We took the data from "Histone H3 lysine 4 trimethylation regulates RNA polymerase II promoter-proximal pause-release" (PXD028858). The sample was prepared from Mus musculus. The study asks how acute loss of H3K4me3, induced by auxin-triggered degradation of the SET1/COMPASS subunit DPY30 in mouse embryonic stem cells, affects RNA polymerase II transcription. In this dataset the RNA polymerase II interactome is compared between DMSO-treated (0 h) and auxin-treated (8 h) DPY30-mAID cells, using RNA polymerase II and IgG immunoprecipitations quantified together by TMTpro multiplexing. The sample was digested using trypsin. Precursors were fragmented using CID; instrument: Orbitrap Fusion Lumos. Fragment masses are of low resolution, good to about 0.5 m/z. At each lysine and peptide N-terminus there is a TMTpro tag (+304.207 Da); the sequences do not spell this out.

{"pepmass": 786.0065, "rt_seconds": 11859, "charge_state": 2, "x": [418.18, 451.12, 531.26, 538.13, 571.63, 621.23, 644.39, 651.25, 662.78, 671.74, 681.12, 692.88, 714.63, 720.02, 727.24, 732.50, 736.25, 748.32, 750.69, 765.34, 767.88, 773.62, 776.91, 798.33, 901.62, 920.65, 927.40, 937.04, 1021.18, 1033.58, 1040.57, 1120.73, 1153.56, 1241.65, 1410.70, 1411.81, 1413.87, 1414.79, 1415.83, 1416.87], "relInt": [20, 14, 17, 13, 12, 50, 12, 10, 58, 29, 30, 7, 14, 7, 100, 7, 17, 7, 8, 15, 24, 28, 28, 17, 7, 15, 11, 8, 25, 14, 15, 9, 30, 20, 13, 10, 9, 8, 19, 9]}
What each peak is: 418.18 is b1, 451.12 is y1, 531.26 is b2, 538.13 is y2, 644.39 is b3, 651.25 is y3, 773.62 is b4, 776.91 is precursor-H2O++, 798.33 is y4, 920.65 is b5, 927.40 is y5, 1033.58 is b6, 1040.57 is y6, 1120.73 is b7, 1153.56 is y7
Putative peptide: IILEFLSK
Certainty: almost certain
Mods: only the fixed ones | Chemical formula: C63[13C]14H129N11[15N]4O18 | Theoretical neutral mass: 1569.9991 Da | Protein match: DNA mismatch repair protein Msh2 (Msh2, P43247) | Taxon: Mus musculus | Neutral mass: 1569.998 Da | Order not shown by the fragments: none